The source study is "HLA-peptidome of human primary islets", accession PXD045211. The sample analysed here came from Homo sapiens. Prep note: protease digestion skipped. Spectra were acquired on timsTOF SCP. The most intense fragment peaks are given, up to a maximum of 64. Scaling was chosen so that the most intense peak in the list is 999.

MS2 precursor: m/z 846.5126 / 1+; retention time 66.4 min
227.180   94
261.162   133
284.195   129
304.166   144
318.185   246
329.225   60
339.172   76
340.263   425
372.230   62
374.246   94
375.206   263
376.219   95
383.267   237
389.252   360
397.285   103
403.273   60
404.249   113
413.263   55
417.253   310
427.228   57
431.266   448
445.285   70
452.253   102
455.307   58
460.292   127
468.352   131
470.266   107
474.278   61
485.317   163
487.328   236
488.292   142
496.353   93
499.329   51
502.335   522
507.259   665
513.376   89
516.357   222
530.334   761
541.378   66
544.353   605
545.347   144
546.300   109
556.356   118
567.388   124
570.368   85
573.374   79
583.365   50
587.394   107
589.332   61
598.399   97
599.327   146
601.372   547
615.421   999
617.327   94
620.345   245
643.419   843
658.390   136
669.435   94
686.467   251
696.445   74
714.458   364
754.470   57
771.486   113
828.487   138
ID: LLLFGVAGG [80%] / LLFLNLGG [10%]
Measured neutral mass: 845.505 Da
Peak identities (top candidate): [(227.180, "b2"), (304.166, "internal-FGV"), (318.185, "internal-LFG"), (340.263, "b3"), (374.246, "internal-LLF"), (375.206, "internal-FGVA"), (417.253, "internal-LFGV"), (431.266, "internal-LLFG"), (487.328, "b4"), (507.259, "y6"), (516.357, "a5"), (544.353, "b5"), (545.347, "b5 isotope"), (615.421, "a6"), (620.345, "y7"), (643.419, "b6"), (686.467, "a7"), (696.445, "b7-H2O"), (714.458, "b7"), (771.486, "b8"), (828.487, "p-H2O")]